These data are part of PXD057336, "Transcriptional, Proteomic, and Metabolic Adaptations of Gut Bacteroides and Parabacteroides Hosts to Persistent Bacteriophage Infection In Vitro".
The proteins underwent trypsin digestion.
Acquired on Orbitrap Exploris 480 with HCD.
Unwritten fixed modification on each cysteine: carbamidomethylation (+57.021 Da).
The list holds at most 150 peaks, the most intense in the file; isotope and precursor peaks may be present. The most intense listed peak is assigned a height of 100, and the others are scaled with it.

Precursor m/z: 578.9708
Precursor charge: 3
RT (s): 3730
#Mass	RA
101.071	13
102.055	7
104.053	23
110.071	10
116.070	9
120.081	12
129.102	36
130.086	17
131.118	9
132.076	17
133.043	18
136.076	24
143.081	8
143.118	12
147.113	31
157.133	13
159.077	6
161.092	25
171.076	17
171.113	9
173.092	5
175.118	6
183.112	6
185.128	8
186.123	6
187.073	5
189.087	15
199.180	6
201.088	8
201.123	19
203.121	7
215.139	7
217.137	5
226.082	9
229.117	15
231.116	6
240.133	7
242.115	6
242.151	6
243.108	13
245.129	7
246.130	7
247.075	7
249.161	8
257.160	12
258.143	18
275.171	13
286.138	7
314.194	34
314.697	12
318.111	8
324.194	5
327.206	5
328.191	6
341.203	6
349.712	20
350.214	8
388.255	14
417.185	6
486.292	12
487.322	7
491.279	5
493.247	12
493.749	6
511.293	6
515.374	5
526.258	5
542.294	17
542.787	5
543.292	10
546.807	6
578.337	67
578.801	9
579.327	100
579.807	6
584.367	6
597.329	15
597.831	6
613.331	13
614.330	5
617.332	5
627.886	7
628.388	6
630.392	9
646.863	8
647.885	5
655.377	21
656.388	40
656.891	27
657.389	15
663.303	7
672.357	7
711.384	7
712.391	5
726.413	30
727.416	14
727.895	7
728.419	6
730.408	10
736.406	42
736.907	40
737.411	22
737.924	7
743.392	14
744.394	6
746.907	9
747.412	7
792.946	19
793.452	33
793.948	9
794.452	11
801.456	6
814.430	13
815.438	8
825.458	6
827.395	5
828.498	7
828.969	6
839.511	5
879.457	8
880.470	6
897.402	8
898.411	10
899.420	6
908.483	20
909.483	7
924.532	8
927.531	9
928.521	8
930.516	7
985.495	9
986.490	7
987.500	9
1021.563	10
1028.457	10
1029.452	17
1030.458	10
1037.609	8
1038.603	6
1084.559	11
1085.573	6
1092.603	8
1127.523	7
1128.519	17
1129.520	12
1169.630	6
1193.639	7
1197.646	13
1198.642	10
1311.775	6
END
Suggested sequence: NQAEVTALDYDIVRK
Probability: 99%
Mass error: -2.4 ppm
Share of listed intensity explained: 17%
Bond coverage: 10 of 14
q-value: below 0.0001
Residues the ladder does not order: N1-Q2, D11-R14
Explained peaks:
- immonium Q, 101.071
- immonium E, 102.055
- y1-H2O, 129.102
- y1-NH3, 130.086
- immonium Y, 136.076
- y1, 147.113
- b2-NH3, 226.082
- b2, 243.108
- y9++, 546.807
- y10++, 597.329
- y10++ iso1, 597.831
- y5, 630.392
- y11++, 646.863
- y12++, 711.384
- y13++, 746.907
- y13++ iso1, 747.412
- y6, 793.452
- y6 iso1, 794.452
- y7, 908.483
- y7 iso1, 909.483
- y8, 1021.563
- y9, 1092.603
Probably mixed in: LGKENIALCGSSNRPIIVLQK (4+, m/z 578.33): b2 171.113, y2 275.171, y3 388.255, y4 487.322, b5 542.294, b6 655.377, b7 726.413, y12 1311.775